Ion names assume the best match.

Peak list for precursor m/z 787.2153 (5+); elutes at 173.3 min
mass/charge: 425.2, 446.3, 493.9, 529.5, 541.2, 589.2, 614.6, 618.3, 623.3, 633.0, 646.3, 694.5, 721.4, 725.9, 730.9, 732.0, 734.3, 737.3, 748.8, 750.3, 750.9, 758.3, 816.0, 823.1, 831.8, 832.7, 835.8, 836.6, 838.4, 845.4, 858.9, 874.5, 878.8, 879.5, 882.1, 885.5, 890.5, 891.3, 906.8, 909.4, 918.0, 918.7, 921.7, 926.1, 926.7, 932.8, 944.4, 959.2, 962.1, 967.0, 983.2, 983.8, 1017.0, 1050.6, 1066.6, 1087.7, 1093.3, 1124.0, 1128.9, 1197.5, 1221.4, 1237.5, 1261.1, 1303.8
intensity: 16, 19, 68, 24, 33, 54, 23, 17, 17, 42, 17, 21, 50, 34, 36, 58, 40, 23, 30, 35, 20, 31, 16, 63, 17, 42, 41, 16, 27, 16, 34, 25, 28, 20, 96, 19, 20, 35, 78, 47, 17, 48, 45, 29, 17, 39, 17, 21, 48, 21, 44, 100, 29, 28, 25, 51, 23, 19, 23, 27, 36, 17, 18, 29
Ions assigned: 446.3 [y4], 646.3 [y6], 493.9 [y9^2], 529.5 [y10^2], 614.6 [y12^2], 1093.3 [y22^2], 1128.9 [y23^2], 874.5 [b16^2], 918.0 [b17^2], 1303.8 [b25^2], 721.4 [y14^2 or b6-NH3], 890.5 [b8-H2O or y27^3]
Assignment: QVHDEEVAELLATLQASSQAAAEVDVAVAKPDLSSALR, probable, 90%
Calculated monoisotopic mass: 3931.0175 Da
Matched intensity: 16%
Cleavages seen: 9 of 37
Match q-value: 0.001
Precursor neutral mass: 3931.040 Da

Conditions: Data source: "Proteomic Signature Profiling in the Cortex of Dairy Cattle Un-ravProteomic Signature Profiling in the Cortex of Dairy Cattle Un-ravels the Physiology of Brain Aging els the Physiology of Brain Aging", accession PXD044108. Taxon: Bos taurus. Sample conditions: material: brain cortex; health: healthy; treatment: adult (7-12 years). Proteins were cut into peptides with trypsin. The measurements used LTQ Orbitrap as the mass spectrometer and CID for fragmentation. Fragment tolerance: 0.5 m/z.